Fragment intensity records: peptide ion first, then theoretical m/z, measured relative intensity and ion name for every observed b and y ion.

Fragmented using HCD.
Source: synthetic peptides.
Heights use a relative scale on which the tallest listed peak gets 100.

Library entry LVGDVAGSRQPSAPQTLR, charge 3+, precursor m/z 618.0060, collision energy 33
(175.12 : 12) "y(1)"
(213.16 : 17) "b(2)"
(270.18 : 2) "b(3)"
(288.20 : 1) "y(2)"
(307.68 : 1) "y(5)^2"
(343.20 : 2) "y(6)^2"
(385.21 : 6) "b(4)"
(492.27 : 2) "b(10)^2"
(577.33 : 2) "y(10)^2"
(614.36 : 5) "y(5)"
(620.84 : 2) "y(11)^2"
(649.35 : 19) "y(12)^2"
(684.87 : 30) "y(13)^2"
(734.40 : 24) "y(14)^2"
(791.92 : 7) "y(15)^2"
(820.43 : 100) "y(16)^2"
(869.48 : 5) "y(8)"
(869.96 : 13) "y(17)^2"

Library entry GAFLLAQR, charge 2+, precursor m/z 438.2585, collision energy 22
(129.07 : 7) "b(2)"
(175.12 : 9) "y(1)"
(276.13 : 53) "b(3)"
(303.18 : 10) "y(2)"
(374.21 : 72) "y(3)"
(389.22 : 30) "b(4)"
(487.30 : 100) "y(4)"
(502.30 : 11) "b(5)"
(600.38 : 54) "y(5)"
(747.45 : 16) "y(6)"

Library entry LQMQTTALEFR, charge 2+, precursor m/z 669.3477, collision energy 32
(175.12 : 11) "y(1)"
(242.15 : 65) "b(2)"
(322.19 : 16) "y(2)"
(373.19 : 8) "b(3)"
(451.23 : 8) "y(3)"
(564.31 : 9) "y(4)"
(602.30 : 4) "b(5)"
(635.35 : 17) "y(5)"
(736.40 : 27) "y(6)"
(837.45 : 53) "y(7)"
(965.51 : 34) "y(8)"
(1096.55 : 100) "y(9)"
(1224.60 : 4) "y(10)"

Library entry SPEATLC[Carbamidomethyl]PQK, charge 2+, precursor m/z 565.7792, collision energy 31
(147.11 : 14) "y(1)"
(185.09 : 57) "b(2)"
(275.17 : 5) "y(2)"
(314.13 : 47) "b(3)"
(372.22 : 100) "y(3)"
(373.70 : 1) "y(6)^2"
(385.17 : 18) "b(4)"
(486.22 : 8) "b(5)"
(522.26 : 85) "y(9)^2"
(532.25 : 48) "y(4)"
(599.30 : 5) "b(6)"
(645.34 : 30) "y(5)"
(746.39 : 69) "y(6)"
(759.33 : 6) "b(7)"
(817.42 : 94) "y(7)"
(946.47 : 78) "y(8)"
(984.45 : 2) "b(9)"
(1043.52 : 2) "y(9)"

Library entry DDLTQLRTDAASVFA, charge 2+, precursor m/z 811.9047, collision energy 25
(237.12 : 100) "y(2)"
(336.19 : 5) "y(3)"
(344.15 : 5) "b(3)"
(423.22 : 4) "y(4)"
(445.19 : 6) "b(4)"
(494.26 : 2) "y(5)"
(565.28 : 11) "b(10)^2"
(573.25 : 2) "b(5)"
(600.80 : 17) "b(11)^2"
(644.31 : 42) "b(12)^2"
(686.34 : 8) "b(6)"
(693.85 : 8) "b(13)^2"
(767.38 : 8) "b(14)^2"
(842.44 : 6) "b(7)"
(937.47 : 5) "y(9)"
(943.48 : 3) "b(8)"
(1050.56 : 4) "y(10)"
(1058.51 : 6) "b(9)"
(1129.55 : 8) "b(10)"
(1200.59 : 23) "b(11)"
(1287.62 : 26) "b(12)"
(1386.69 : 65) "b(13)"

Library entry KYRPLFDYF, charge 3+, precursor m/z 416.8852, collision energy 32
(166.09 : 100) "y(1)"
(329.71 : 7) "b(5)^2"
(403.24 : 9) "b(6)^2"
(448.27 : 9) "b(3)"
(460.75 : 28) "b(7)^2"
(658.40 : 8) "b(5)"
(805.47 : 5) "b(6)"
(920.50 : 63) "b(7)"

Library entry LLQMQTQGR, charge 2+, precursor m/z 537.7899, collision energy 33
(175.12 : 23) "y(1)"
(227.18 : 30) "b(2)"
(232.14 : 18) "y(2)"
(295.16 : 2) "y(5)^2"
(355.23 : 24) "b(3)"
(360.20 : 14) "y(3)"
(360.68 : 2) "y(6)^2"
(424.71 : 8) "y(7)^2"
(461.25 : 39) "y(4)"
(481.25 : 6) "y(8)^2"
(486.27 : 2) "b(4)"
(589.31 : 48) "y(5)"
(614.33 : 1) "b(5)"
(720.35 : 100) "y(6)"
(848.40 : 99) "y(7)"
(961.49 : 11) "y(8)"

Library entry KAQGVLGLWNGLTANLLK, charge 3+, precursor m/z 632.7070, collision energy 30
(147.11 : 19) "y(1)"
(260.20 : 14) "y(2)"
(330.21 : 6) "y(6)^2"
(477.28 : 9) "b(9)^2"
(484.29 : 12) "b(5)"
(487.32 : 10) "y(4)"
(558.36 : 18) "y(5)"
(562.81 : 16) "b(11)^2"
(597.37 : 12) "b(6)"
(654.39 : 29) "b(7)"
(659.41 : 66) "y(6)"
(767.48 : 100) "b(8)"
(772.49 : 16) "y(7)"
(829.51 : 49) "y(8)"
(943.56 : 33) "y(9)"
(953.56 : 21) "b(9)"

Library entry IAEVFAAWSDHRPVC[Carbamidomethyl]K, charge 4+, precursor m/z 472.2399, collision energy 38
(147.11 : 100) "y(1)"
(185.13 : 25) "b(2)"
(307.14 : 13) "y(2)"
(314.17 : 13) "b(3)"
(330.19 : 3) "y(5)^2"
(398.72 : 25) "y(6)^2"
(413.24 : 6) "b(4)"
(499.75 : 14) "y(8)^2"
(503.26 : 8) "y(4)"
(592.79 : 14) "y(9)^2"
(628.30 : 9) "y(10)^2"
(659.37 : 12) "y(5)"
(663.82 : 9) "y(11)^2"
(702.38 : 5) "b(7)"
(737.36 : 9) "y(12)^2"
(796.42 : 25) "y(6)"
(911.45 : 4) "y(7)"
(998.48 : 13) "y(8)"